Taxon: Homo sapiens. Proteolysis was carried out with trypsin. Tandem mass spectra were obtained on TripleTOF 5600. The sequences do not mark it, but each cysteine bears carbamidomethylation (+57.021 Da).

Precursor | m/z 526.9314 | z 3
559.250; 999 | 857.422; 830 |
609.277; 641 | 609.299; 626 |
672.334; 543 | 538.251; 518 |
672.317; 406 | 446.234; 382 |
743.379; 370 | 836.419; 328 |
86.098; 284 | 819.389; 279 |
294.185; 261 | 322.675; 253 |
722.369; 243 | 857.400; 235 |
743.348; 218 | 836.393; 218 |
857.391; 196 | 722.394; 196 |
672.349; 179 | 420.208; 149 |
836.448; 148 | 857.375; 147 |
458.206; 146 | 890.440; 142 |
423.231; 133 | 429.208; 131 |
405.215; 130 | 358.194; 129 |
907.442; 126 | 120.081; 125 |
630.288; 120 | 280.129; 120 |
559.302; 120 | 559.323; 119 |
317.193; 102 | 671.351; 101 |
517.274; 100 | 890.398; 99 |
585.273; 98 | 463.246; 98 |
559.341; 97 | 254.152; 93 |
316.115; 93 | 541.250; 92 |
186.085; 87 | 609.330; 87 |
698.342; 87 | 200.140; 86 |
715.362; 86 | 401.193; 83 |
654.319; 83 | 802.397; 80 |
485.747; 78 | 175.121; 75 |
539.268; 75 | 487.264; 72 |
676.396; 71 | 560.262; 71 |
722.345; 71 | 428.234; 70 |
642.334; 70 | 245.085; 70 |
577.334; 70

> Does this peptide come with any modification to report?
Negative.

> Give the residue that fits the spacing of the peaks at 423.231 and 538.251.
A difference of 115.020 is observed; it matches aspartate (D), residue mass 115.027.

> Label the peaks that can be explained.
[(294.185, "y2 +FK"), (423.231, "y3 +E"), (538.251, "y4 +D"), (609.299, "y5 +A"), (722.369, "y6 +L"), (836.419, "y7 +N"), (907.442, "y8 +A"), (559.250, "b5"), (280.129, "b5^2+"), (672.334, "b6 +I"), (743.379, "b7 +A"), (857.422, "b8 +N"), (429.208, "b8^2+"), (485.747, "b9^2+ +L"), (405.215, "y3-H2O"), (819.389, "y7-NH3"), (890.440, "y8-NH3"), (654.319, "b6-H2O"), (420.208, "b8-H2O^2+"), (316.115, "internal-ADE"), (86.098, "imm L/I"), (120.081, "imm F")]

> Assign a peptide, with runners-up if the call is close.
* TGREDIANLADEFK (prob. 0.99)

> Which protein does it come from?
Aconitate hydratase, mitochondrial (ACO2, Q99798), residues 310 to 323.

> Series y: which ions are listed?
y2, y3, y4, y5, y6, y7 and y8.

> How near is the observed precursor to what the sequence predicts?
From the calculated m/z, 526.9301, an error of +2.4 ppm follows.